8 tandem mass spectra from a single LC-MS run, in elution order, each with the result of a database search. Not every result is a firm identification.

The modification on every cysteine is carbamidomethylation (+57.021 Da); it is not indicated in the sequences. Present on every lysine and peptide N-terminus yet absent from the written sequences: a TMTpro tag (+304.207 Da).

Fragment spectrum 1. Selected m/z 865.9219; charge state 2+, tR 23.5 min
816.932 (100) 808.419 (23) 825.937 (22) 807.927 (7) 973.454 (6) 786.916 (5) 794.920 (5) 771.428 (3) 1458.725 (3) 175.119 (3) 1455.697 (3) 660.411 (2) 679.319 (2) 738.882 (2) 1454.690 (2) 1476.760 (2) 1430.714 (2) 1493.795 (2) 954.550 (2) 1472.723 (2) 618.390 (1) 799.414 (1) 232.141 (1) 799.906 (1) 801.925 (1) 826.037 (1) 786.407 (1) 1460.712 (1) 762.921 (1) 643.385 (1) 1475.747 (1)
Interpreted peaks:
| m/z | ion |
|---|---|
| 816.932 | prec-H3PO4++ |
| 973.454 | y_9-H3PO4 |
| 1458.725 | b_11-H3PO4 |
| 175.119 | y_1 |
| 660.411 | b_3 |
| 679.319 | y_6 |
| 954.550 | b_6-H3PO4 |
| 232.141 | y_2 |
| 643.385 | b_3-NH3 |
Candidate peptides:
* AQRPQS(ph)CTSVGR (very likely)
Formula: C60[13C]7H117N22[15N]2O25PS
Theoretical neutral mass: 1729.8256 Da
Protein: G2 and S phase-expressed protein 1 (GTSE1, Q9NYZ3)
Species: Homo sapiens

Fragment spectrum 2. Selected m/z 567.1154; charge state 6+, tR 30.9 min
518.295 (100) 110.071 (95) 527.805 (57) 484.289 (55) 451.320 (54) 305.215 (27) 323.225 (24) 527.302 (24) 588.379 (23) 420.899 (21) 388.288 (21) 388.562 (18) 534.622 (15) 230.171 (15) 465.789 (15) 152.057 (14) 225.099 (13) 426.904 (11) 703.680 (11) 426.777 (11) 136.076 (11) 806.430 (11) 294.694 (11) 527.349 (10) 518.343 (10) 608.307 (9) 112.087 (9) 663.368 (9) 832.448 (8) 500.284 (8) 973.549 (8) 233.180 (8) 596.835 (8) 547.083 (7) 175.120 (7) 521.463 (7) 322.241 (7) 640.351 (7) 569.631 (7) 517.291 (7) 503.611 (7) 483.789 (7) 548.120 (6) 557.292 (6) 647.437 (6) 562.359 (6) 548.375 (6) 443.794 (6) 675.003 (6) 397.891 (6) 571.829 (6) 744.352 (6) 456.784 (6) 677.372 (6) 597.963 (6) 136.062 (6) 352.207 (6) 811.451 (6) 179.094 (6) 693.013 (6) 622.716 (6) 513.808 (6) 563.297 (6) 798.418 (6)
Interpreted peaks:
| m/z | ion |
|---|---|
| 110.071 | H immonium |
| 527.805 | b_4++ |
| 484.289 | b_3++ |
| 451.320 | y_1 |
| 305.215 | intact tag |
| 588.379 | y_2 |
| 426.777 | b_2++ |
| 294.694 | y_2++ |
| 832.448 | y_4 |
| 503.611 | y_7+++ |
| 397.891 | b_5+++ |
| 352.207 | y_3++ |
Candidate peptides:
* KDDSHS(ph)AEDSEDEKEDHK (likely)
* KDDSHSAEDS(ph)EDEKEDHK (long shot)
Protein: Nuclear ubiquitous casein and cyclin-dependent kinase substrate 1 (NUCKS1, Q9H1E3)
Species: Homo sapiens

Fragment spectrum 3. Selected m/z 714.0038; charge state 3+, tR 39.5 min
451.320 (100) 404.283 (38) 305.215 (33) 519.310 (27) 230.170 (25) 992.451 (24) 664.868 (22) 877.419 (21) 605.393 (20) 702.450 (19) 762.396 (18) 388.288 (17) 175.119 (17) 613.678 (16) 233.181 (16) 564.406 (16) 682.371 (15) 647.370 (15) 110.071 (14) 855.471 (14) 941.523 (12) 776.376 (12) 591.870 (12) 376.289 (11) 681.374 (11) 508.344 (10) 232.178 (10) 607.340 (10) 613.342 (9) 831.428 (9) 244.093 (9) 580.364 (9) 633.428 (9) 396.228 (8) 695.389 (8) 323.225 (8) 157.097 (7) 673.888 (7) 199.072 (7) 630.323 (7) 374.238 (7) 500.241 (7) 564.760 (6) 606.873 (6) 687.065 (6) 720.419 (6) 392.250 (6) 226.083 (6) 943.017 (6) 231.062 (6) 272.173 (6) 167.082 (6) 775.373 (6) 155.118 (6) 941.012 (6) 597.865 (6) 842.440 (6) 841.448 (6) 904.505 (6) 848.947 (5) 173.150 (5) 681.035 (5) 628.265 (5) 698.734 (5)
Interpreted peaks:
| m/z | ion |
|---|---|
| 451.320 | y_1 |
| 404.283 | b_1 |
| 305.215 | intact tag |
| 519.310 | b_2 |
| 992.451 | b_6 |
| 877.419 | b_5 |
| 762.396 | b_4 |
| 564.406 | y_2 |
| 647.370 | b_3 |
| 376.289 | a_1 |
| 633.428 | y_3-H3PO4 |
Candidate peptides:
* VDQDDDQDSSS(ph)LK (toss-up)
* VDQDDDQDS(ph)SSLK (long shot)
* VDQDDDQDSS(ph)SLK (long shot)
Protein: RING finger protein 214 (RNF214, Q8ND24)
Species: Homo sapiens

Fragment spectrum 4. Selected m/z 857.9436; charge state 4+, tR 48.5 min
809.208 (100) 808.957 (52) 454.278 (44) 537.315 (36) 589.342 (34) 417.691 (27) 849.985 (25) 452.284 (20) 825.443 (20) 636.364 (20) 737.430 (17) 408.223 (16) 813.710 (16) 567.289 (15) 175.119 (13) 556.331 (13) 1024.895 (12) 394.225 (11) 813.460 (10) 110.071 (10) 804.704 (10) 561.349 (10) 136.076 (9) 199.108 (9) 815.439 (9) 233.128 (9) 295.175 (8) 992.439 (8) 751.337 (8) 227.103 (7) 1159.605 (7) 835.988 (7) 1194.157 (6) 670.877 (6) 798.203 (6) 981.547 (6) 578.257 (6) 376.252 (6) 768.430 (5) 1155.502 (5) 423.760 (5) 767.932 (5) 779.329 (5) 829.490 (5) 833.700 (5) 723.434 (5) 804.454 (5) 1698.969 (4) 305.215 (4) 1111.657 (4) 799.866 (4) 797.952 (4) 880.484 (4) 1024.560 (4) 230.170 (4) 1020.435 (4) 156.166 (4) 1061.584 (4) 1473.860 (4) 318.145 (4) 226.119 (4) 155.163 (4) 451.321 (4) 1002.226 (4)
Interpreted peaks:
| m/z | ion |
|---|---|
| 454.278 | y_8++ |
| 537.315 | y_10-H3PO4++ |
| 849.985 | b_15++ |
| 636.364 | y_12-H3PO4++ |
| 737.430 | b_13++ |
| 175.119 | y_1 |
| 556.331 | b_9++ |
| 981.547 | b_18-H3PO4++ |
| 376.252 | b_1 |
| 423.760 | b_6++ |
| 829.490 | b_6-NH3 |
| 1698.969 | b_15 |
| 305.215 | intact tag |
| 1111.657 | b_9 |
| 1473.860 | b_13 |
Candidate peptides:
* AATAARPPAPPPAPQPPS(ph)PTPS(ph)PPRPTLAR (very likely)
Formula: C141[13C]7H241N41[15N]2O46P2
Theoretical neutral mass: 3427.7492 Da
Protein: Proline-rich AKT1 substrate 1 (AKT1S1, Q96B36)
Species: Homo sapiens

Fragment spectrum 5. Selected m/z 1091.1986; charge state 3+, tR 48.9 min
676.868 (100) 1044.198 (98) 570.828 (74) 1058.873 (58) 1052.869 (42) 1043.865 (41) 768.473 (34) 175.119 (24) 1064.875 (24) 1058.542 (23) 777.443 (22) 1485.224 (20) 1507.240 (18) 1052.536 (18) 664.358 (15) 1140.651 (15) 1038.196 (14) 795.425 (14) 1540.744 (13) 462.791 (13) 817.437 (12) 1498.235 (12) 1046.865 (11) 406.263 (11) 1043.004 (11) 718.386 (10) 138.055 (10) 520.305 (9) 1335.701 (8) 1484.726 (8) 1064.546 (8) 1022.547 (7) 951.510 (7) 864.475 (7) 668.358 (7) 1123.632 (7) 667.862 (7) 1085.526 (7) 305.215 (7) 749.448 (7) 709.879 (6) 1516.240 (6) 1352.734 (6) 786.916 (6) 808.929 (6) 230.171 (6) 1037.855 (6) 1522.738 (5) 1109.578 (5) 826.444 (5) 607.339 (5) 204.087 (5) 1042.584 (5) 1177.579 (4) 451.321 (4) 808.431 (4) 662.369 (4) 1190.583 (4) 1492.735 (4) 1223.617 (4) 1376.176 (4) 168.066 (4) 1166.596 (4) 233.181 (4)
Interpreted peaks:
| m/z | ion |
|---|---|
| 676.868 | y_12++ |
| 570.828 | y_10++ |
| 1058.873 | prec-H3PO4+++ 13C |
| 768.473 | y_7 |
| 175.119 | y_1 |
| 1058.542 | prec-H3PO4+++ |
| 777.443 | b_5 |
| 664.358 | b_4 |
| 1140.651 | y_10 |
| 1540.744 | b_14 |
| 462.791 | y_8++ |
| 817.437 | y_15-H3PO4++ |
| 406.263 | b_1 |
| 718.386 | y_13-H3PO4++ |
| 520.305 | b_2 |
| 1335.701 | y_12-NH3 |
| 1022.547 | b_8 |
| 951.510 | b_7 |
| 864.475 | b_6 |
| 668.358 | y_12-NH3++ |
| 1123.632 | y_10-NH3 |
| 667.862 | y_12-H2O++ |
| 1085.526 | prec-NH3+++ |
| 305.215 | intact tag |
| 749.448 | a_5 |
| 1352.734 | y_12 |
| 1522.738 | b_14-H2O |
| 1109.578 | b_9 |
| 607.339 | b_3 |
| 1223.617 | b_11 |
| 1166.596 | b_10 |
Candidate peptides:
* TNSGISSASGGSTEPTT(ph)PDSERPAQALLR (near certain)
Formula: C125[13C]7H221N38[15N]2O54P
Theoretical neutral mass: 3270.5690 Da
Protein: Ral GTPase-activating protein subunit beta (RALGAPB, Q86X10)
Species: Homo sapiens

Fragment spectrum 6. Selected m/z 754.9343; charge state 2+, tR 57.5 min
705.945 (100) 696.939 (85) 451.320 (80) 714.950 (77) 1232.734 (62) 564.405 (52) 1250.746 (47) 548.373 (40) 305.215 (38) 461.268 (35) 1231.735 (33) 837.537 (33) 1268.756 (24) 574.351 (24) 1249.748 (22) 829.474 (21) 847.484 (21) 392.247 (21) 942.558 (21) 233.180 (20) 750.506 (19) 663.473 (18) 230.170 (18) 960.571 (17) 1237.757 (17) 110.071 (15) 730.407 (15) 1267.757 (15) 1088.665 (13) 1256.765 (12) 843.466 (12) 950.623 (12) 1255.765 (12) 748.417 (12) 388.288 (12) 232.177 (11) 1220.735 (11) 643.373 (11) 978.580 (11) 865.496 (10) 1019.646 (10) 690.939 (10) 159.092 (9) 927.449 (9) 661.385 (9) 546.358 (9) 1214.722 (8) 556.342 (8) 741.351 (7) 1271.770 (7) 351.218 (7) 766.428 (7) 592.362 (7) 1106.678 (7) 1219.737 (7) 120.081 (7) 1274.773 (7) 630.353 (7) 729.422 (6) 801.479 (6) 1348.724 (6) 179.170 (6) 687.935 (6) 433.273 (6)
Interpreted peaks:
| m/z | ion |
|---|---|
| 705.945 | prec-H3PO4++ |
| 451.320 | y_1 |
| 564.405 | y_2 |
| 305.215 | intact tag |
| 461.268 | b_2-H3PO4 |
| 837.537 | y_5 |
| 574.351 | b_3-H3PO4 |
| 847.484 | b_6-H3PO4 |
| 392.247 | b_1 |
| 750.506 | y_4 |
| 663.473 | y_3 |
| 960.571 | b_7-H3PO4 |
| 950.623 | y_6 |
| 748.417 | b_5-H3PO4 |
| 1019.646 | y_7-H3PO4 |
| 927.449 | b_6-H2O |
| 661.385 | b_4-H3PO4 |
| 741.351 | b_4-H2O |
Candidate peptides:
* SS(ph)ISSVLK (near certain)
Formula: C51[13C]14H116N11[15N]4O22P
Theoretical neutral mass: 1507.8508 Da

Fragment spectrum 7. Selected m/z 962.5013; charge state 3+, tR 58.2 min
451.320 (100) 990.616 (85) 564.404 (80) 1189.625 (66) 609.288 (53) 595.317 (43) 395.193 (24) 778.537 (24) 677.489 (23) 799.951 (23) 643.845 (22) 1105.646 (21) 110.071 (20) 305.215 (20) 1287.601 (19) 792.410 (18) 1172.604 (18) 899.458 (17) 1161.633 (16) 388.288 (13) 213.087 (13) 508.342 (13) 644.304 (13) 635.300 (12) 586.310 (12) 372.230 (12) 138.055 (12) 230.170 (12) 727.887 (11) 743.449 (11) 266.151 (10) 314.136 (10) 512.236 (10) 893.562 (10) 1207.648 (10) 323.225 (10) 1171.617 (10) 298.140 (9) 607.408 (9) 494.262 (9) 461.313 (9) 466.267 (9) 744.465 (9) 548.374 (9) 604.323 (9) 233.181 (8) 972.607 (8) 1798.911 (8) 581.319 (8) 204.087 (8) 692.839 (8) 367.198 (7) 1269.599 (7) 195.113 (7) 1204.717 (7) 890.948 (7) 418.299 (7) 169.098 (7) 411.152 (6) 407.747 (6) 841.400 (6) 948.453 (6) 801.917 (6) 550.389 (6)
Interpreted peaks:
| m/z | ion |
|---|---|
| 451.320 | y_1 |
| 990.616 | y_6 |
| 564.404 | y_2 |
| 1189.625 | b_9-H3PO4 |
| 609.288 | internal PPAEVD |
| 595.317 | b_9-H3PO4++ |
| 395.193 | internal PPAE |
| 778.537 | y_4 |
| 677.489 | y_3 |
| 799.951 | y_12++ |
| 643.845 | b_10-H3PO4++ |
| 1105.646 | y_7 |
| 305.215 | intact tag |
| 1287.601 | b_9 |
| 792.410 | b_13-H3PO4++ |
| 899.458 | b_15-H3PO4++ |
| 213.087 | internal DP |
| 644.304 | b_9++ |
| 635.300 | b_9-H2O++ |
| 372.230 | b_4-H3PO4++ |
| 727.887 | b_12-H3PO4++ |
| 743.449 | b_4-H3PO4 |
| 266.151 | internal PPA |
| 314.136 | internal PDT |
| 512.236 | internal PAEVD |
| 893.562 | y_5 |
| 298.140 | internal PAE |
| 494.262 | internal PPAEV |
| 461.313 | b_1 |
| 972.607 | y_6-H2O |
| 692.839 | b_10++ |
| 1269.599 | b_9-H2O |
| 195.113 | internal PP |
| 1204.717 | y_8 |
| 169.098 | internal PA |
| 407.747 | b_5-H3PO4++ |
| 841.400 | b_13++ |
| 948.453 | b_15++ |
Candidate peptides:
* RVNS(ph)ASSSNPPAEVDPDTILK (near certain)
Formula: C108[13C]14H204N29[15N]4O44P
Theoretical neutral mass: 2884.4829 Da
Protein: Polymerase delta-interacting protein 3 (POLDIP3, Q9BY77)
Species: Homo sapiens

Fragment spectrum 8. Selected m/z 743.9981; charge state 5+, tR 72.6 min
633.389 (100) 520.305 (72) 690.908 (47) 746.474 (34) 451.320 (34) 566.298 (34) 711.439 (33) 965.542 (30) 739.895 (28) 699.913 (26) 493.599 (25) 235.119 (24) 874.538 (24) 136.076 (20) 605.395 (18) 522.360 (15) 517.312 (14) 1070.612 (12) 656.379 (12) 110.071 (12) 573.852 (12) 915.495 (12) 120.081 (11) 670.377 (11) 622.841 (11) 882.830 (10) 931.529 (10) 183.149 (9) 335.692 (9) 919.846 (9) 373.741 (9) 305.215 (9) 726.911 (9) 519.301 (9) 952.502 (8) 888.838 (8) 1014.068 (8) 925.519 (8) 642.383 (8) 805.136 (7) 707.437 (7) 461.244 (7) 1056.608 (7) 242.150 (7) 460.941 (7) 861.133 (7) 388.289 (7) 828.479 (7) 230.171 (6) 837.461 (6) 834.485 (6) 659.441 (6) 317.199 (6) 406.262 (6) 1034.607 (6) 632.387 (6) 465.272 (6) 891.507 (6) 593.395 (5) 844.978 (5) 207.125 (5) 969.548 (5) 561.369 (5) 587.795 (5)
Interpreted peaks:
| m/z | ion |
|---|---|
| 633.389 | b_3 |
| 520.305 | b_2 |
| 690.908 | y_9-H3PO4++ |
| 746.474 | b_4 |
| 451.320 | y_1 |
| 566.298 | y_6++ |
| 711.439 | y_3 |
| 965.542 | b_15-H3PO4++ |
| 739.895 | y_9++ |
| 493.599 | y_9+++ |
| 235.119 | internal PH |
| 874.538 | b_5 |
| 136.076 | Y immonium |
| 605.395 | a_3 |
| 517.312 | y_6-H3PO4++ |
| 1070.612 | b_17-H3PO4++ |
| 110.071 | H immonium |
| 573.852 | y_7-H3PO4++ |
| 622.841 | y_7++ |
| 305.215 | intact tag |
| 726.911 | b_10++ |
| 1014.068 | b_16-H3PO4++ |
| 642.383 | y_8-H3PO4++ |
| 461.244 | y_8+++ |
| 242.150 | internal LQ |
| 406.262 | b_1 |
| 207.125 | internal PH-CO |
Candidate peptides:
* TNILQYASTRPPTLS(ph)PIPHIPRS(ph)PYK (very likely)
* TNILQYASTRPPT(ph)LSPIPHIPRS(ph)PYK (long shot)
Formula: C151[13C]14H267N39[15N]4O49P2
Theoretical neutral mass: 3714.9549 Da
Protein: Retinoblastoma-associated protein (RB1, P06400)
Species: Homo sapiens

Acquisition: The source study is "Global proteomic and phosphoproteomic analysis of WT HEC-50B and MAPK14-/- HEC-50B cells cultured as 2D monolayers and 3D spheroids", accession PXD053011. The origin of the sample is Homo sapiens. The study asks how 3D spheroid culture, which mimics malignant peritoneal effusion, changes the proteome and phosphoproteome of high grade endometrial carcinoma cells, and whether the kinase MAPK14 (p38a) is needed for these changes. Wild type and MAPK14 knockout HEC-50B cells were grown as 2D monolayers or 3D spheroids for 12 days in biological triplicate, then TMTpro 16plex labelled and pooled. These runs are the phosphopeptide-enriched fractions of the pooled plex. Recorded for this sample: strain: HEC-50B; material: cells; time: 12 days culture; extract: phosphopeptides (Fe-NTA enrichment); mixed conditions: wild type and MAPK14 knockout, 2D monolayer and 3D spheroid; fraction: 3. Protease: trypsin. For these measurements the instrument was Orbitrap Exploris 480 and fragmentation was done by HCD.